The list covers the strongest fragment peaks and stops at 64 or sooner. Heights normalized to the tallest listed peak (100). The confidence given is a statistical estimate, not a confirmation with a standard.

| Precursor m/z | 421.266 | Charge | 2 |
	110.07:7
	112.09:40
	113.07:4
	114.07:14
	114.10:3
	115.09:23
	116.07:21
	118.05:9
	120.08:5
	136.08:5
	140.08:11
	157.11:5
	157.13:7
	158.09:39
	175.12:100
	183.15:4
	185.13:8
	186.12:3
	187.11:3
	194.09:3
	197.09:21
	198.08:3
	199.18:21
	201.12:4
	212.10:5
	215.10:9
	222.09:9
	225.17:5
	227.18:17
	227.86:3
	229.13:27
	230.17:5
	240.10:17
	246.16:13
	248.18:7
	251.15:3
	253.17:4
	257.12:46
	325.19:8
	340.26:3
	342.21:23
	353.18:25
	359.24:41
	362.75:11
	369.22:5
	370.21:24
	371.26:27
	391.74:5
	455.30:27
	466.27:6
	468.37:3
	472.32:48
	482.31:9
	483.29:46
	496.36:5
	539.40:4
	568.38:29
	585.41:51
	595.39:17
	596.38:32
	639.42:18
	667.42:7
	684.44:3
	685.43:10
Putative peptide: LLQQLAR
ID confidence: likely
Other candidates: n/a
Measured neutral mass: 840.517 Da
Interpreted peaks:
- R-NH3 immonium, 112.09
- y1-H2O, 157.11
- y1-NH3, 158.09
- y1, 175.12
- a2, 199.18
- b2, 227.18
- y2-NH3, 229.13
- y2, 246.16
- y3-NH3, 342.21
- y3, 359.24
- int(LQQ), 370.21
- a4, 455.30
- b4-NH3, 466.27
- b4, 483.29
- a5, 568.38
- b5, 596.38
- a6, 639.42
- b6, 667.42

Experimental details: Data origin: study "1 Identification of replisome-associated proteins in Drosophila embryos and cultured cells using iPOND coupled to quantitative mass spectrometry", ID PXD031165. Biological source: Drosophila melanogaster. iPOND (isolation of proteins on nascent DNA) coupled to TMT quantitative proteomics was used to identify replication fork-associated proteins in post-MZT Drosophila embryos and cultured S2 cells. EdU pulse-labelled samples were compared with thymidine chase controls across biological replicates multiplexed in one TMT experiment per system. Recorded for this sample: extract: iPOND streptavidin pull-down of EdU-labelled nascent chromatin; multiplexed conditions: EdU pulse and thymidine chase replicates. The protein sample was treated with trypsin for digestion. Frag. method: HCD.